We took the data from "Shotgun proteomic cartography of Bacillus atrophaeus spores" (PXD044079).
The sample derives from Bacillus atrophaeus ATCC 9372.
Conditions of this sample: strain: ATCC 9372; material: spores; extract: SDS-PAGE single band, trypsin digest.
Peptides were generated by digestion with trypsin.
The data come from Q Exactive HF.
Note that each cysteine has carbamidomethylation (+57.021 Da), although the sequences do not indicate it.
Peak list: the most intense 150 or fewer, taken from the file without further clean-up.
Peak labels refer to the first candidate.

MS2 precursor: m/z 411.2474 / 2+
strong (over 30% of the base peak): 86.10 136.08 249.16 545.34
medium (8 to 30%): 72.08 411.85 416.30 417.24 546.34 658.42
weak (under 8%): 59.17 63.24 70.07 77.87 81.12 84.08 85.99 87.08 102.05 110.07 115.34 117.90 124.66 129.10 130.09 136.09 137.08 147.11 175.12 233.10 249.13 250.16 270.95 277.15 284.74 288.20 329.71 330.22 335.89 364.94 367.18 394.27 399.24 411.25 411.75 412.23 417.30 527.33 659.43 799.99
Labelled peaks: y1 +K = 147.11, y4 +VGN = 417.24, y5 +K = 545.34, y6 +I = 658.42, y6(2+) = 329.71, b2 +YI = 277.15, y1-18 = 129.10, y1-17 = 130.09, a2 = 249.16, parent(2+) = 411.25, imm(V) = 72.08, imm(K-17) = 84.08, imm(L/I) = 86.10, imm(Y) = 136.08, imm(Y) iso1 = 137.08, a2 iso1 = 250.16, y6(2+) iso1 = 330.22, y5 iso1 = 546.34, y6 iso1 = 659.43
Peptide: YIKVGNK - 95%
Precursor mass error: -0.5 ppm
Explained intensity: 75%
Source protein: Type II toxin-antitoxin system HicA family toxin (BATR1942_00130, A0ABN3Z500)
Precursor neutral mass: 820.480 Da